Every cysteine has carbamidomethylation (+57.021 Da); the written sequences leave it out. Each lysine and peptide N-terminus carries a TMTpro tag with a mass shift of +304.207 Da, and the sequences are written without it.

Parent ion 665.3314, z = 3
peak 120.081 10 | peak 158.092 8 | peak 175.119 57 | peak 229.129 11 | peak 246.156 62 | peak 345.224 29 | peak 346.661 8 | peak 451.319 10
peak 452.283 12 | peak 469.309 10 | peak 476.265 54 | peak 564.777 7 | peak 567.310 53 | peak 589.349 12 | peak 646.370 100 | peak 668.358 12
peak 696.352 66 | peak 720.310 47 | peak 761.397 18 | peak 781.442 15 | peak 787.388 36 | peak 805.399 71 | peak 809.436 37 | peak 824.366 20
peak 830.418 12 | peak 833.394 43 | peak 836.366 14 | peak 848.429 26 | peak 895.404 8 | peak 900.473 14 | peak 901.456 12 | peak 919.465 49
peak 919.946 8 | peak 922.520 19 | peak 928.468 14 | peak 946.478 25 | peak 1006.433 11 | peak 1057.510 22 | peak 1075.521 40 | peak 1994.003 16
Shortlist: {"FDEILEASDGIMVAR with an aluminium ion in place of three protons (+23.958 Da) (unlocalised)": 0.90}
Observed mass: 1992.972 Da
Identified fragments:
peak 120.081 10 = imm F | peak 158.092 8 = y1-NH3 | peak 175.119 57 = y1 | peak 229.129 11 = y2-NH3 | peak 246.156 62 = y2 | peak 345.224 29 = y3 | peak 346.661 8 = none | peak 451.319 10 = none
peak 452.283 12 = b1 | peak 469.309 10 = none | peak 476.265 54 = y4 | peak 564.777 7 = none | peak 567.310 53 = b2 | peak 589.349 12 = y5 | peak 646.370 100 = y6 | peak 668.358 12 = a3
peak 696.352 66 = b3 | peak 720.310 47 = none | peak 761.397 18 = y7 | peak 781.442 15 = a4 | peak 787.388 36 = none | peak 805.399 71 = none | peak 809.436 37 = b4 | peak 824.366 20 = none
peak 830.418 12 = y8-H2O | peak 833.394 43 = none | peak 836.366 14 = none | peak 848.429 26 = y8 | peak 895.404 8 = none | peak 900.473 14 = none | peak 901.456 12 = y9-H2O | peak 919.465 49 = y9
peak 919.946 8 = none | peak 922.520 19 = b5 | peak 928.468 14 = none | peak 946.478 25 = none | peak 1006.433 11 = none | peak 1057.510 22 = b6-H2O | peak 1075.521 40 = b6 | peak 1994.003 16 = none

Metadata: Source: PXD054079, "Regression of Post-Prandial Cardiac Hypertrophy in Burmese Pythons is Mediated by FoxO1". Derived from Python bivittatus. Conditions of this sample: material: heart ventricle tissue; mixed: pooled feeding timepoints (TMT multiplex). Enzyme: trypsin. Instrument of acquisition: Q Exactive HF-X. The software merged each recognised isotope cluster into one peak at charge 1.